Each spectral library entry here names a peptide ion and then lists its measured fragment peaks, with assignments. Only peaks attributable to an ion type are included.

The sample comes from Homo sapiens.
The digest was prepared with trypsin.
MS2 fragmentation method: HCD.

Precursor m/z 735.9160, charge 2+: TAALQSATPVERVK
101.0702 7 immonium Q
145.0974 15 a2
147.1126 4 y1
157.1331 7 internal AL-CO
173.0921 47 b2
185.1274 5 internal AL
199.1075 2 internal TP
226.1190 2 b3-H2O
242.1503 10 internal LQ
244.1294 100 b3
313.1857 8 internal ALQ
329.1812 6 internal LQS
329.2181 15 a4
339.2055 5 b4-H2O
357.2127 25 b4
388.1805 2 internal QSAT
402.2820 6 y3
467.2636 4 b5-H2O
485.2757 9 b5
531.3225 4 y4
548.8066 2 y10-H2O++
549.3049 7 y10-NH3++
554.2937 5 b6-H2O
557.8134 10 y10++
572.3040 7 b6
614.3561 15 y11++
641.3659 4 y12-NH3++
649.8741 14 y12++
685.3954 5 y13++
685.8966 6 y13++ M+1
726.3706 2 b8-H2O
727.4475 59 y6
828.4927 37 y7
899.5332 38 y8
968.5455 4 y9-H2O
986.5619 87 y9
1096.6130 4 y10-H2O
1114.6211 69 y10
1227.7048 17 y11
1298.7538 7 y12
P(correct): 99%

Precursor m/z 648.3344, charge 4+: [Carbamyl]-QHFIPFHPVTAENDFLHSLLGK
147.1126 38 y1
204.1342 69 y2
292.1029 27 b2-NH3
309.1298 68 b2
317.2179 29 y3
327.7002 46 y6++
382.1855 32 internal PFH
398.2178 26 internal HFI
439.1726 33 b3-NH3
456.1956 73 b3
517.3333 62 y5
547.6249 28 y15+++
547.9612 32 y15+++ M+1
552.2551 37 b4-NH3
569.2823 100 b4
642.3395 32 y17+++
654.3952 97 y6
674.6838 33 y18+++
722.8735 59 y13++
767.4813 38 y7
813.4059 42 b6
820.9353 79 y15++
838.8979 35 b14++
1011.5271 33 y18++
1029.5038 26 b8-H2O
1143.6088 27 y10
P(correct): 99%

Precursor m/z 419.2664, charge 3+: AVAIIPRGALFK
120.0807 18 immonium F
129.1021 16 y1-H2O
130.0860 15 y1-NH3
143.1176 100 a2
147.1125 19 y1
157.1332 29 internal AI-CO
171.1124 32 b2
185.1281 25 internal AI
242.1491 5 b3
254.1605 2 internal PR
276.1705 3 y2-H2O
284.1962 2 internal VAI
294.1806 15 y2
298.2125 2 internal AII
386.2298 1 y7-NH3++
394.7413 18 y7++
407.2645 2 y3
442.7701 1 y8-NH3++
451.2831 27 y8++
495.3036 5 internal PRGAL
507.8259 20 y9++
535.3246 2 y5
543.3440 95 y10++
592.8787 5 y11++
642.3701 6 internal PRGALF
691.4205 1 y6
693.4717 2 a7
721.4692 3 b7
771.4519 7 y7-NH3
788.4753 70 y7
884.5413 3 y8-NH3
901.5594 24 y8
1014.6391 2 y9
P(correct): 99%

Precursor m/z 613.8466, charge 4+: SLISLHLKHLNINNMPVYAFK
120.0814 2 immonium F
129.1028 3 y1-H2O
130.0867 1 y1-NH3
136.0764 2 immonium Y
147.1137 3 y1
169.1342 5 internal PV-CO
173.1292 27 a2
197.1295 4 internal PV
201.1243 13 b2
228.1351 2 internal LN
235.1086 1 internal YA
294.1830 5 y2
314.2087 2 b3
360.1940 5 internal PVY
362.7065 8 y6++
365.2204 6 y3
383.2299 2 b4-H2O
431.2308 9 internal PVYA
528.2842 16 y4
533.3140 2 b14+++
578.3002 5 internal PVYAF
627.3522 8 y5
651.3841 2 b6
685.4174 2 b12++
685.9238 2 b12++ M+1
724.4059 100 y6
742.4440 4 b13++
742.9434 5 b13++ M+1
751.4203 2 y19+++
764.4719 2 b7
790.4571 1 b14-H2O++
790.9516 9 b14-NH3++
791.4535 11 b14-NH3++ M+1
799.4658 37 b14++
855.4453 2 y7
856.4728 2 b15-NH3++
864.9875 4 b15++
1142.7118 1 b10
P(correct): 99%